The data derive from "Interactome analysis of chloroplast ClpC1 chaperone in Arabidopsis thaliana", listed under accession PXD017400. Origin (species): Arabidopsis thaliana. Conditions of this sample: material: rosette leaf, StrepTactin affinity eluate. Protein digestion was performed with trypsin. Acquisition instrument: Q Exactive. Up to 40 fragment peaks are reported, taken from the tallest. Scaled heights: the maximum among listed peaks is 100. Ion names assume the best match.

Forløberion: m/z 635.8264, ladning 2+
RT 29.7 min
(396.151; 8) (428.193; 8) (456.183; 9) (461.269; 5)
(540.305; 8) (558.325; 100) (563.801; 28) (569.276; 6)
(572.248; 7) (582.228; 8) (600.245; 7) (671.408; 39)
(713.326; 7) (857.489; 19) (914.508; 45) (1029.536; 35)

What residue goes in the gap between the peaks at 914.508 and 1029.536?
The residue matching the gap of 115.028 is aspartate (D), residue mass 115.027.

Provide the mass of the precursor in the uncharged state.
Multiplying (m/z − 1.00728) by 2 gives a neutral mass of 1269.638 Da.

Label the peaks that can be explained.
y4 = 461.269, y5 = 558.325, y6 = 671.408, y7 = 857.489, y8 = 914.508, y9 = 1029.536, y10^2 = 563.801, b6 = 600.245, b7 = 713.326, b5-H2O = 396.151, b6-H2O = 582.228, a6 = 572.248, internal PDGWI = 569.276

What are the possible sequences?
{"SGPDGWIPNTVK": "secure"}

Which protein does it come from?
Embryo-specific protein ATS3B (ATS3B, Q6NPM5), residues 119 to 130.

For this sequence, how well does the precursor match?
The expected m/z is 635.8250, making the error +2.3 ppm.

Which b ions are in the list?
b6 and b7.